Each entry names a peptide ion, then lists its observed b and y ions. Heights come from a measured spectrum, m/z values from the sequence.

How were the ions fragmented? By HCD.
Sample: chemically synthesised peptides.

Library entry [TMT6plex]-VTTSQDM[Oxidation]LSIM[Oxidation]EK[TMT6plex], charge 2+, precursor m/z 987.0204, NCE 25
329.239 67 b1
376.276 67 y1
430.286 33 b2
861.452 100 b6
1112.589 33 y7

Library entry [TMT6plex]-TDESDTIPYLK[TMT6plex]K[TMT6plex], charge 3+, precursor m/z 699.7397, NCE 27
331.218 4 b1
367.270 4 y2++
376.276 11 y1
423.812 7 y3++
446.245 15 b2
553.871 100 y5++
575.287 5 b3
610.413 5 y6++
660.936 28 y7++
733.534 2 y2
761.966 3 y9++
777.346 8 b5
826.487 5 y10++
861.472 3 b11++
878.394 5 b6
884.001 2 y11++

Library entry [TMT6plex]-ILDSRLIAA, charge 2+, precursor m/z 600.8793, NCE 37
161.092 7 y2
274.176 2 y3
343.254 19 b1
407.753 22 b5++
456.338 10 b2
464.295 9 b6++
520.837 11 b7++
543.361 1 y5
556.355 9 b8++
571.365 84 b3
630.393 100 y6
658.397 4 b4
745.420 6 y7
858.504 16 y8

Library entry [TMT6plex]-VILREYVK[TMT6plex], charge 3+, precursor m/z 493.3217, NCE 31
238.176 4 y2++
319.707 3 y3++
329.239 25 b1
356.258 53 b4++
376.276 100 y1
420.779 26 b5++
442.323 46 b2
462.279 6 y5++
475.344 71 y2
502.311 12 b6++
518.821 7 y6++
551.845 16 b7++
555.407 26 b3
575.363 33 y7++
638.407 49 y3
767.450 43 y4
1102.682 2 b7

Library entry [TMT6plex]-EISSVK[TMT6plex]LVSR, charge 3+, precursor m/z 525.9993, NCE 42
175.119 56 y1
262.151 10 y2
359.213 39 b1
361.219 6 y3
416.284 3 y5++
465.819 4 y6++
472.297 17 b2
474.303 9 y4
509.335 6 y7++
551.847 100 b6++
552.851 27 y8++
559.329 11 b3
608.389 50 b7++
609.393 32 y9++
646.361 23 b4
657.924 14 b8++
701.440 26 b9++
745.429 18 b5
831.561 3 y5
1104.694 7 y8

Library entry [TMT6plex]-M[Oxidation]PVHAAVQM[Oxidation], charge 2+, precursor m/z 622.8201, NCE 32
166.053 14 y1
294.112 22 y2
355.696 40 b4++
377.206 12 b1
391.215 56 b5++
393.180 7 y3
426.734 100 b6++
464.217 2 y4
476.268 34 b7++
535.254 2 y5
540.297 17 b8++
573.327 16 b3
672.313 2 y6
710.386 16 b4
781.423 12 b5
852.460 21 b6
868.435 2 y8
951.528 19 b7
1079.587 2 b8

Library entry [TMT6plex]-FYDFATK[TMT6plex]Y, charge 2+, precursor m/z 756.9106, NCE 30
377.239 70 b1
539.339 25 y2
540.302 15 b2
640.387 25 y3
655.329 100 b3
666.374 10 b7++
711.424 20 y4
802.397 10 b4
858.492 40 y5
873.434 10 b5
973.519 10 y6
1136.583 10 y7

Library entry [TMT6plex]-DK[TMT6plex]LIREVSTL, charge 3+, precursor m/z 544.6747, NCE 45
132.102 41 y1
233.150 29 y2
320.182 2 y3
345.197 60 b1
351.731 30 b2++
408.273 100 b3++
464.815 66 b4++
542.866 7 b5++
607.387 10 b6++
644.414 17 y9++
656.921 4 b7++
704.394 7 y6
815.539 4 b3
817.478 7 y7
928.623 4 b4
930.562 7 y8

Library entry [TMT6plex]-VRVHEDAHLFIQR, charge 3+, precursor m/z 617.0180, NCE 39
175.119 100 y1
243.174 12 b2++
303.178 18 y2
329.239 12 b1
361.237 8 b4++
407.240 4 y6++
416.262 14 y3
425.758 10 b5++
483.272 90 b6++
485.340 8 b2
518.790 33 b7++
563.330 35 y4
587.320 37 b8++
643.862 6 b9++
676.414 37 y5
721.467 4 b4
813.473 10 y6
884.510 20 y7
965.537 41 b6
999.537 8 y8
1036.574 16 b7
1128.580 6 y9
1265.639 6 y10

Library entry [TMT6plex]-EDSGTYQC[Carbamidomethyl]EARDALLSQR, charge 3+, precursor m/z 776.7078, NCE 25
175.119 33 y1
474.240 33 b2
515.294 33 y9++
687.415 33 y6
821.354 67 b12++
927.942 100 y16++
969.957 33 b15++
1077.502 33 b17++

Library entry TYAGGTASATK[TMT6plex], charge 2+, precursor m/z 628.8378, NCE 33
265.118 48 b2
336.155 14 b3
376.276 28 y1
477.323 49 y2
548.361 51 y3
635.393 100 y4
706.430 60 y5
807.477 27 y6
864.499 17 y7
921.520 44 y8
992.557 36 y9

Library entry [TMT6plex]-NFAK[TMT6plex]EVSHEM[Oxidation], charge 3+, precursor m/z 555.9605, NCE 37
166.053 7 y1
295.096 2 y2
344.213 4 b1
432.155 4 y3
460.292 10 b4++
491.282 5 b2
519.187 1 y4
524.813 44 b5++
562.319 2 b3
574.347 45 b6++
617.863 100 b7++
686.393 11 b8++
750.914 2 b9++
1048.619 2 b5
1147.688 1 b6
1234.720 2 b7

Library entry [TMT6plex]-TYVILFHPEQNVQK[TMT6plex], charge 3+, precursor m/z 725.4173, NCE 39
331.218 10 b1
376.276 41 y1
423.256 2 y5++
494.281 24 b2
504.334 48 y2
536.303 10 y7++
552.326 6 b7++
593.350 55 b3
600.853 3 b8++
603.403 21 y3
604.833 4 y8++
665.374 6 b9++
706.434 81 b4
717.446 27 y4
786.425 5 b11++
819.518 100 b5
845.504 16 y5
966.586 48 b6
974.547 11 y6
1071.600 49 y7
1103.645 5 b7
1208.658 3 y8

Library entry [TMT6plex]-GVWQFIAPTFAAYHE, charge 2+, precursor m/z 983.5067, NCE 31
285.119 100 y2
287.192 4 b1
386.260 16 b2
448.183 28 y3
519.220 14 y4
572.339 10 b3
590.257 9 y5
700.398 20 b4
737.325 4 y6
838.373 1 y7
847.466 25 b5
909.980 9 b14++
935.426 16 y8
960.550 43 b6
1006.463 8 y9
1031.588 72 b7
1119.547 2 y10
1229.688 4 b9
1266.615 2 y11
1376.756 3 b10
1447.794 3 b11
1518.831 6 b12
1681.894 3 b13